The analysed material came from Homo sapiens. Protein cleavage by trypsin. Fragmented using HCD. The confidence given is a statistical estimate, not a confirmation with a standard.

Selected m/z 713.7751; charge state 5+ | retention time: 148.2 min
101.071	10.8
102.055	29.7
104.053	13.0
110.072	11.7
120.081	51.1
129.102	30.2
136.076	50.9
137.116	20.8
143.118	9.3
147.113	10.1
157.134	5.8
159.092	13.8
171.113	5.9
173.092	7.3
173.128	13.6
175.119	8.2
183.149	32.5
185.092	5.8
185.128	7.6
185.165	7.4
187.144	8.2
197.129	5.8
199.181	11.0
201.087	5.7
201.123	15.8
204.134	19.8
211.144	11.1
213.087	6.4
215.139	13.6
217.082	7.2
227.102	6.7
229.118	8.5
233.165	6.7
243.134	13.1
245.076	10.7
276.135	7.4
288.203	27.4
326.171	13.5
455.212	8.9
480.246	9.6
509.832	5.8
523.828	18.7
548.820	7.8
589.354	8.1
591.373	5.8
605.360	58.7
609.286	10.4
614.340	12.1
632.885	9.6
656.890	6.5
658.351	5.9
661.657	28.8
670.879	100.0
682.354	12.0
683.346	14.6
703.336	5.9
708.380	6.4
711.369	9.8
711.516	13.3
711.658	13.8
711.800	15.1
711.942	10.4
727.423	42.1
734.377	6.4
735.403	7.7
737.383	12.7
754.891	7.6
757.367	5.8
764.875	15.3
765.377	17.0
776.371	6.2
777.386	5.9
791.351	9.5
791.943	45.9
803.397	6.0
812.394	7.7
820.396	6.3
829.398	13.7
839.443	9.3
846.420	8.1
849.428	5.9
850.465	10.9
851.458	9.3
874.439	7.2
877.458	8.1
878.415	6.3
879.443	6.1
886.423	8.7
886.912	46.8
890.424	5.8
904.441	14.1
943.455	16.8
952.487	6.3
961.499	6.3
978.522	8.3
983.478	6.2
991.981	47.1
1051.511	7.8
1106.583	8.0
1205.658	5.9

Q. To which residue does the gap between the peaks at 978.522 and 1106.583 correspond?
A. Taking the difference yields 128.061, in agreement with glutamine (Q), residue mass 128.059.

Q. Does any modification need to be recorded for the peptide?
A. Yes - carbamidomethylation on C19.

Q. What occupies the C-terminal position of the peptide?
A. Lysine [K].

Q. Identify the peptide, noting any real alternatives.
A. LRKHGLEVIYMIEPIDEYC(+57.02)VQQLKEFEGK
Chance of being right: 0.99
Alternative assignments: none found

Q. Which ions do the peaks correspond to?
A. 147.11 is y1 +K; 204.13 is y2 +G; 480.25 is y4 +FE; 609.29 is y5 +E; 737.38 is y6 +K; 850.47 is y7 +L; 978.52 is y8 +Q; 1106.58 is y9 +Q; 1205.66 is y10 +V; 683.35 is y11^2+ +C(+57.02); 764.88 is y12^2+ +Y; 829.40 is y13^2+ +E; 886.91 is y14^2+ +D; 943.46 is y15^2+ +I; 991.98 is y16^2+ +P; 661.66 is y16^3+; 523.83 is b9^2+; 605.36 is b10^2+ +Y; 670.88 is b11^2+ +M; 727.42 is b12^2+ +I; 791.94 is b13^2+ +E; 129.10 is y1-18; 961.50 is y8-17; 820.40 is y13-18^2+; 143.12 is internal GL-28; 171.11 is internal GL; 183.15 is internal PI-28; 201.12 is internal EV-28; 211.14 is internal PI; 215.14 is internal LE-28; 217.08 is internal DE-28; 227.10 is internal EP; 229.12 is internal EV; 243.13 is internal LE; 245.08 is internal DE; 326.17 is internal PID; 455.21 is internal EPID; 101.07 is Q immonium; 102.06 is E immonium; 104.05 is M immonium; 110.07 is H immonium; 120.08 is F immonium; 136.08 is Y immonium; 765.38 is y12^2+ isotope